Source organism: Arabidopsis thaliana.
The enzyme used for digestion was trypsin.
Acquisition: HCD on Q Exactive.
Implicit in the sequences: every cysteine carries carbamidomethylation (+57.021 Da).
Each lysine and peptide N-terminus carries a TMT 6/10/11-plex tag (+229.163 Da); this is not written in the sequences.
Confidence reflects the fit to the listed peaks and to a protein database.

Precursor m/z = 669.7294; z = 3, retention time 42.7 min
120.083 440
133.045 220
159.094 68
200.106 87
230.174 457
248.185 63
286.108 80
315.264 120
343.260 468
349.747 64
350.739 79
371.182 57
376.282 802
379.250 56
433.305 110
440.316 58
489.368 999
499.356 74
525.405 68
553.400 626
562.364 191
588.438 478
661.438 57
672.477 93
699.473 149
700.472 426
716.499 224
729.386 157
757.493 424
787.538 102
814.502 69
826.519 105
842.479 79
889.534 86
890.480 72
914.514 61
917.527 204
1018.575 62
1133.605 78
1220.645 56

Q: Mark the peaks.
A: 120.083: immonium F, 133.045: immonium C(cam), 200.106: int AQ, 230.174: intact tag, 315.264: a1, 343.260: b1, 376.282: y1, 440.316: b2, 489.368: y2, 525.405: a3, 553.400: b3, 588.438: y3, 672.477: a4, 699.473: y4-NH3, 700.472: b4, 716.499: y4, 757.493: b5, 787.538: y5, 889.534: a6, 917.527: b6, 1018.575: b7, 1133.605: b8, 1220.645: b9

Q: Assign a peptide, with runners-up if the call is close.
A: LPLFGCTDSAQVLK
Confidence in the match: 99%
Lower-ranked matches: -

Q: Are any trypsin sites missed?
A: No.

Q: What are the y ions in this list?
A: y1, y2, y3, y4 and y5.